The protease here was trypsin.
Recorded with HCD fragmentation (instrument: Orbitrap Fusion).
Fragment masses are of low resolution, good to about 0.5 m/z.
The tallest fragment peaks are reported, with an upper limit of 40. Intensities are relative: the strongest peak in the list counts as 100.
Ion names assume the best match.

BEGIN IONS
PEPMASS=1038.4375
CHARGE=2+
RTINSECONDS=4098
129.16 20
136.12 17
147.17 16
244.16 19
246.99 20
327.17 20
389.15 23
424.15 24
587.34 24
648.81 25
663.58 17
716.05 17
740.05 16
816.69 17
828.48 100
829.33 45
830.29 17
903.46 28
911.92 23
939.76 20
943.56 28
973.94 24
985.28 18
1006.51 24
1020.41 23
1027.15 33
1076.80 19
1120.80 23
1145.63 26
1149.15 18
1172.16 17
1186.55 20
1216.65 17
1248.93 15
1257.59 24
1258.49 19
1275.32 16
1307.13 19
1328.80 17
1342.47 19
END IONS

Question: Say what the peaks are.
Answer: 147.17: y1 +K | 424.15: y3 +NY | 587.34: y4 +Y | 828.48: y7 +PGS | 943.56: y8 +D | 1186.55: y10 +WG | 1257.59: y11 +A | 1328.80: y12 +A | 246.99: b2 +MD | 129.16: y1-H2O | 136.12: imm. Y | 829.33: y7 M+1 | 1258.49: y11 M+1

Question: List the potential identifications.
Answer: MDIDDGTAAWGDPGSYNYK (99%)

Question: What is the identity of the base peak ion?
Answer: m/z 828.48 corresponds to y7, i.e. the last 7 residues (PGSYNYK), charge 1+.

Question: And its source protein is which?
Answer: Trinucleotide repeat-containing gene 6B protein isoform X1 (tnrc6b.L, A0A8J0V3F5), residues 972 to 990.

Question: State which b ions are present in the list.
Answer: b2.